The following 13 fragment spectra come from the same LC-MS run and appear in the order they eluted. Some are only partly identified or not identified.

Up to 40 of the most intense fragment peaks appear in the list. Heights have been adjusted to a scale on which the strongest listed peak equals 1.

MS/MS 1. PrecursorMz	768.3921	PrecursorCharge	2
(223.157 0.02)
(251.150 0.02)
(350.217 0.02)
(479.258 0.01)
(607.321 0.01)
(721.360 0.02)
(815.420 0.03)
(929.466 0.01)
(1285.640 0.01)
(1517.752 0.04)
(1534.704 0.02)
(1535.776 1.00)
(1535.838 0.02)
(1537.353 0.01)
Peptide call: HIVEQNPTAEELR
Confidence in the match: high
Other candidates: none found
Assigned peaks: a(2) 223.157, b(2) 251.150, b(3) 350.217, b(4) 479.258, b(5) 607.321, b(6) 721.360, y(7) 815.420, y(8) 929.466, y(11) 1285.640, parent 1535.776

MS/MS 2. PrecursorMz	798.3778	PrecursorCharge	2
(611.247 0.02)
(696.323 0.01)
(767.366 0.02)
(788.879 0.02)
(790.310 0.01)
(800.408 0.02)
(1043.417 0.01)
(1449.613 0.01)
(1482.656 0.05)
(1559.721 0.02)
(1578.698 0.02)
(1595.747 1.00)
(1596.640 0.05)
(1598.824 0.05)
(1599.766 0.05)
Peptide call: IPIQTC(+57.02)GTNGDYTR
Confidence in the match: low
Other candidates: none found
Assigned peaks: y(9) 1043.417, y(13) 1482.656, parent 1595.747

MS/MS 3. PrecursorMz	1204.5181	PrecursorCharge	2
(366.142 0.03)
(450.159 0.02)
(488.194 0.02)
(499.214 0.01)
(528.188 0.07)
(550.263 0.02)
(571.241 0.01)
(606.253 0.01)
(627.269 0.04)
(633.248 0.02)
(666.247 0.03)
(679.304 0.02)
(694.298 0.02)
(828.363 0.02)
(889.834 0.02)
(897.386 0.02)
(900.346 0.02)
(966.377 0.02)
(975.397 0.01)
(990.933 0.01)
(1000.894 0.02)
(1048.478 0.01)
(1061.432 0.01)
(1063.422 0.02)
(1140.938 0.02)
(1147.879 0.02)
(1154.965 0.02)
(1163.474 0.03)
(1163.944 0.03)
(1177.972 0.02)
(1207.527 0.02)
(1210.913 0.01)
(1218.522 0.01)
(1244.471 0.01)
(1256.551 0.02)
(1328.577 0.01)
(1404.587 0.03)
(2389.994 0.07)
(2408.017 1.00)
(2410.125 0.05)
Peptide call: ETEAGYANGSTASPTYEEVC(+57.02)SGK
Confidence in the match: low
Other candidates: none found
Assigned peaks: b(5) 488.194, y(5) 550.263, b(6)-18 633.248, y(6) 679.304, b(11)-18 1063.422, y(11) 1256.551, parent 2408.017

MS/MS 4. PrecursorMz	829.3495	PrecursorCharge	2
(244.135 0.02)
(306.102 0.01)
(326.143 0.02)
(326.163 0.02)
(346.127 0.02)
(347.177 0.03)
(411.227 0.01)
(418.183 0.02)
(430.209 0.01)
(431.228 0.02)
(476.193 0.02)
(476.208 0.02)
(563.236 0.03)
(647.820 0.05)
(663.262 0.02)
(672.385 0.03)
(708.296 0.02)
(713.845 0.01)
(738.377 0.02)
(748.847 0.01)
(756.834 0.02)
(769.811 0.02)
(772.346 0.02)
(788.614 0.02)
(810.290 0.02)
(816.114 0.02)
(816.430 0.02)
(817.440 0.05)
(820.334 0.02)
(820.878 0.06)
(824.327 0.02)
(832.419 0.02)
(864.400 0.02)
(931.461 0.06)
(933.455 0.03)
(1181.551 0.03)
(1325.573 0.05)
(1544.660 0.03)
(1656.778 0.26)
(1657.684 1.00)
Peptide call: GGSMDKAELFC(+57.02)DGDR
Confidence in the match: low
Other candidates: none found
Assigned peaks: parent-18^2 820.334, y(11) 1325.573, parent 1657.684

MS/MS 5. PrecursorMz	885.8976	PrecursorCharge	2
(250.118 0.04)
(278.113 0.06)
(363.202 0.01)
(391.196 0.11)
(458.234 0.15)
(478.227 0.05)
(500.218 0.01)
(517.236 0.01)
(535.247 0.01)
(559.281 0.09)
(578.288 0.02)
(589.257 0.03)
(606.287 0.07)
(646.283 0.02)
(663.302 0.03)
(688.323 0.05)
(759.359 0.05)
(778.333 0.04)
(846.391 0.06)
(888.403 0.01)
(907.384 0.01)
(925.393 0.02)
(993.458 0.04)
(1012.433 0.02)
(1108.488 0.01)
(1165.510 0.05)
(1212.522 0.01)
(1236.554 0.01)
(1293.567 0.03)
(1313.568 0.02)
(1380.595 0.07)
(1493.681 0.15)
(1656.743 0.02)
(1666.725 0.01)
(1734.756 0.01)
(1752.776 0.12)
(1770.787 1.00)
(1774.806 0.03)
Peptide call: NYLSGAGDFSAETPEGR
Confidence in the match: very high
Other candidates: none found
Assigned peaks: a(2) 250.118, b(2) 278.113, a(3) 363.202, b(3) 391.196, y(4) 458.234, b(4) 478.227, b(5)-18 517.236, b(5) 535.247, y(5) 559.281, a(6) 578.288, b(6)-17 589.257, b(6) 606.287, b(7)-17 646.283, b(7) 663.302, y(6) 688.323, y(7) 759.359, b(8) 778.333, y(8) 846.391, b(9)-18 907.384, b(9) 925.393, y(9) 993.458, b(10) 1012.433, y(10) 1108.488, y(11) 1165.510, b(12) 1212.522, y(12) 1236.554, y(13) 1293.567, b(13) 1313.568, y(14) 1380.595, y(15) 1493.681, y(16) 1656.743, parent 1770.787

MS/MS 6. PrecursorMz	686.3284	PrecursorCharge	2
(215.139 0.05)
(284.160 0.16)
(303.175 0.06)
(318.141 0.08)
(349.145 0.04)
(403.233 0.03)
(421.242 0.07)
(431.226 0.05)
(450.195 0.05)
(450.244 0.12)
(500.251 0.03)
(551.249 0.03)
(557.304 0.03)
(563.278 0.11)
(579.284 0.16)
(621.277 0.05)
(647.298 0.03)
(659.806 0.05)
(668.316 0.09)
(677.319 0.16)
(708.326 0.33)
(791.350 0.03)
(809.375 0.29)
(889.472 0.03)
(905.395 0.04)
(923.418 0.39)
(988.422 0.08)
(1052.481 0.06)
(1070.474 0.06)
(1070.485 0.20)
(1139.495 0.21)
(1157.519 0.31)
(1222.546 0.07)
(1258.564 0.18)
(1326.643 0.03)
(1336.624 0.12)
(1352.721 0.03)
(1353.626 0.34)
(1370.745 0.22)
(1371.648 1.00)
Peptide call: LTSFNTEEFAGR
Confidence in the match: very high
Other candidates: none found
Assigned peaks: b(2) 215.139, b(3)-18 284.160, y(3) 303.175, b(4)-18 431.226, internal TSFN 450.195, y(4) 450.244, b(5) 563.278, y(5) 579.284, y(11)-17^2 621.277, b(6)-17 647.298, parent-18^2 677.319, y(6) 708.326, y(7) 809.375, y(8) 923.418, y(9)-18 1052.481, y(9) 1070.485, y(10)-18 1139.495, y(10) 1157.519, y(11) 1258.564, parent 1371.648

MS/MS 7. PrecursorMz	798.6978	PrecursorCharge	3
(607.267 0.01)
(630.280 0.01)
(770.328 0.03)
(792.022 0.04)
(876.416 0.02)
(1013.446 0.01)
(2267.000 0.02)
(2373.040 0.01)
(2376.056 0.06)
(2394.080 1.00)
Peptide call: KYEDAYNQYTELYDHINSK
Confidence in the match: low
Other candidates: none found
Assigned peaks: b(5) 607.267, b(6) 770.328, y(7) 876.416, parent 2394.080

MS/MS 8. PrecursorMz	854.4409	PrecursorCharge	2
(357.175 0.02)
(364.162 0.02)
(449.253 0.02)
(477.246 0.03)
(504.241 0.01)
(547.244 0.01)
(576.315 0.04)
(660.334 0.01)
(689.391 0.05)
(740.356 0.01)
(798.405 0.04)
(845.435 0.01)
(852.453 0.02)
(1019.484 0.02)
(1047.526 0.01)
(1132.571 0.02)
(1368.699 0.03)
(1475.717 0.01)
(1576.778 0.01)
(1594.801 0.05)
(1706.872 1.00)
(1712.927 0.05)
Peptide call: IPEHVLYGQYLYGR
Confidence in the match: high
Other candidates: none found
Assigned peaks: b(4) 477.246, b(5) 576.315, b(6) 689.391, y(12)-18^2 740.356, parent-18^2 845.435, b(7) 852.453, y(8) 1019.484, y(9) 1132.571, y(11) 1368.699, y(13)-18 1576.778, y(13) 1594.801
Probable second peptide in the scan: LQDFGVSSVQEIQEK, 2+, precursor 853.93. Ions: b(3) 357.175, b(4) 504.241, b(6) 660.334, y(9) 1047.526

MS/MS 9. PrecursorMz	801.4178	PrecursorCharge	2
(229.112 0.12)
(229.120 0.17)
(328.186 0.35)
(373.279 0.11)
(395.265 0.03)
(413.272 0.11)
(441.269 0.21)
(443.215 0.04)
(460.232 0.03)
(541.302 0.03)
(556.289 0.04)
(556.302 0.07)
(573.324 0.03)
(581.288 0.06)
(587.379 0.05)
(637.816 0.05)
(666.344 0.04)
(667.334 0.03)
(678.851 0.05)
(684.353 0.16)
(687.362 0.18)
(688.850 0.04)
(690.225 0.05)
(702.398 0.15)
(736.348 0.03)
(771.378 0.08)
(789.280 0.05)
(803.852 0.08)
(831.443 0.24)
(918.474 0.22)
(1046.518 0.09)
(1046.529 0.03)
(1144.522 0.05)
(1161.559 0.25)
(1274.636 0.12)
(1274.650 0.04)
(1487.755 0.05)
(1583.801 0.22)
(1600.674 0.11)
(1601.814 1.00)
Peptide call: IDVIDQSEDDVLIK
Confidence in the match: very high
Other candidates: none found
Assigned peaks: b(2) 229.120, b(3) 328.186, y(3) 373.279, a(4) 413.272, b(4) 441.269, internal DVID 443.215, b(5) 556.302, y(10)^2 581.288, y(5) 587.379, y(11)^2 637.816, b(6)-18 666.344, b(6)-17 667.334, y(12)-17^2 678.851, b(6) 684.353, y(12)^2 687.362, y(6) 702.398, y(13)-17^2 736.348, b(7) 771.378, y(7) 831.443, y(8) 918.474, y(9) 1046.529, y(10)-17 1144.522, y(10) 1161.559, y(11) 1274.650, parent 1601.814

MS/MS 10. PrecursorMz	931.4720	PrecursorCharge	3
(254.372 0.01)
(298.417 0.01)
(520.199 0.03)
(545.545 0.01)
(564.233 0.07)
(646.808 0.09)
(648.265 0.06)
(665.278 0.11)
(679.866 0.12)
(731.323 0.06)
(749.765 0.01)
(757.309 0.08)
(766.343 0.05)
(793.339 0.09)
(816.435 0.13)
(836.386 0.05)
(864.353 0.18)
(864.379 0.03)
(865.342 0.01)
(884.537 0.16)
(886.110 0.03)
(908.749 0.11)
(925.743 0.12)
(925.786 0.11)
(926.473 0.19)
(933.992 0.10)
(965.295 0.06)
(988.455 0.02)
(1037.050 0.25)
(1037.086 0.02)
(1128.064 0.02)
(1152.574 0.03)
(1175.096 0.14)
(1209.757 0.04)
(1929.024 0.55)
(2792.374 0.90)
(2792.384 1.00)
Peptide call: AFETDTQAPFGGVIVVNRPM(+15.99)TEGLAR
Confidence in the match: low
Other candidates: none found
Assigned peaks: b(5) 564.233, b(6) 665.278, y(12)^2 679.866, b(7) 793.339, a(8) 836.386, b(8) 864.379, parent-17^3 925.786, y(18) 1929.024

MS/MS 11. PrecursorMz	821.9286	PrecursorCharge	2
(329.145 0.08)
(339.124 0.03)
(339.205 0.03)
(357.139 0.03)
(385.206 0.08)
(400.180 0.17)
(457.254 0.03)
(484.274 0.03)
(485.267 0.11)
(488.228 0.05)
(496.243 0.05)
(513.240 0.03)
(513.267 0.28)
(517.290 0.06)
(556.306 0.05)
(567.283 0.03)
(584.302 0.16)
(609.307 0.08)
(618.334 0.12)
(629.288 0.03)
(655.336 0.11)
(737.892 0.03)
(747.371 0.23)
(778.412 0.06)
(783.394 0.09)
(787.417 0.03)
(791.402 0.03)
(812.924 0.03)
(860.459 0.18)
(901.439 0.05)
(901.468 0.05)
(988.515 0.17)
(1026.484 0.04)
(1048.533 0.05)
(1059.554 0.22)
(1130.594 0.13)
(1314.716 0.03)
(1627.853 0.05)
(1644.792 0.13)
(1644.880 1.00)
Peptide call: AQEALAAQLETWGVR
Confidence in the match: very high
Other candidates: none found
Assigned peaks: b(3) 329.145, internal EALA 385.206, b(4) 400.180, a(5) 485.267, b(5)-17 496.243, b(5) 513.267, y(4) 517.290, a(6) 556.306, b(6)-17 567.283, b(6) 584.302, y(5) 618.334, b(7) 655.336, y(6) 747.371, b(8) 783.394, parent-18^2 812.924, y(7) 860.459, y(8) 988.515, y(9) 1059.554, y(10) 1130.594, y(12) 1314.716

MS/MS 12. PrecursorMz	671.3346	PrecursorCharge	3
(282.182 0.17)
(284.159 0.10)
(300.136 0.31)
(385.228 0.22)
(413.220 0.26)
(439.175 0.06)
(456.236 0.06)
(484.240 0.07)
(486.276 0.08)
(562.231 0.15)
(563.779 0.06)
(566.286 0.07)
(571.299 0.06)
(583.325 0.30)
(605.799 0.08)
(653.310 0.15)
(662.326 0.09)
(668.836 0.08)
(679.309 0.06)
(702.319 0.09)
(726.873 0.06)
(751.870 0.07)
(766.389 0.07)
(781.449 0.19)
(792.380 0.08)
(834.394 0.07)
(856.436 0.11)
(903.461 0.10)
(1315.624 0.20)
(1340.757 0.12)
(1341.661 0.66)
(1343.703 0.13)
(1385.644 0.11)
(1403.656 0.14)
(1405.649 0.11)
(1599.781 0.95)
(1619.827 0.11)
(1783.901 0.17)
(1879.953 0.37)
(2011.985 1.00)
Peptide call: MPALPVSPNAMHIYLDDK
Confidence in the match: high
Other candidates: none found
Assigned peaks: internal PAL 282.182, internal PVS 284.159, b(3) 300.136, a(4) 385.228, b(4) 413.220, y(5) 653.310, y(13)^2 751.870, y(6) 766.389, y(7) 903.461, b(13)-18 1341.661, y(12)-18 1385.644, y(12) 1403.656, y(14) 1599.781, y(16) 1783.901, parent 2011.985

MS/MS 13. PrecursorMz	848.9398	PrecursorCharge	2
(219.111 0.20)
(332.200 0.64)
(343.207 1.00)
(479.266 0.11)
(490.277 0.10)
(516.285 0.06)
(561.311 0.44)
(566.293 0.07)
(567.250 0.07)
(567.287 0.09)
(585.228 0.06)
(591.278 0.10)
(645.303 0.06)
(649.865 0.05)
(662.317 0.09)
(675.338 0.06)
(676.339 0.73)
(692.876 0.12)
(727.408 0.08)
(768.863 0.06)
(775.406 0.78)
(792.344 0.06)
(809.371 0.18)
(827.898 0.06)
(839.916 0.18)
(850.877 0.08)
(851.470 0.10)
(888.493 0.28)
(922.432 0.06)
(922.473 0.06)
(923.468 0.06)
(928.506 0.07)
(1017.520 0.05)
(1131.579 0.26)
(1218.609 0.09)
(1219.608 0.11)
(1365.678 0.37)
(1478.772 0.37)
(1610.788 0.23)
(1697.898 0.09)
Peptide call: AFIFSNELVDAFPAR
Confidence in the match: very high
Other candidates: none found
Assigned peaks: b(2) 219.111, b(3) 332.200, y(3) 343.207, b(4) 479.266, y(4) 490.277, y(5) 561.311, b(5) 566.293, b(6)-18 662.317, y(6) 676.339, y(7) 775.406, b(7)-17 792.344, b(7) 809.371, y(8) 888.493, b(8) 922.473, b(8) 13C 923.468, y(9) 1017.520, y(10) 1131.579, y(11) 1218.609, y(11) 13C 1219.608, y(12) 1365.678, y(13) 1478.772

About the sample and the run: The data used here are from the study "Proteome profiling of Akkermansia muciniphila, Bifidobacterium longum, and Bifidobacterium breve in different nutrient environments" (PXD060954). Derived from Akkermansia muciniphila ATCC BAA-835. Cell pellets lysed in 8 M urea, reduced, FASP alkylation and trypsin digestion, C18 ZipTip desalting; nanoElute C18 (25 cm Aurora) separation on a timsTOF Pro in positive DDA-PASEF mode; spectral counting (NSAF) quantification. Recorded for this sample: strain: ATCC BAA-835; treatment: monoculture; medium: BHI base medium; material: cell pellet; time: 24 h. The proteins were cleaved with trypsin. Acquisition was done on timsTOF Pro.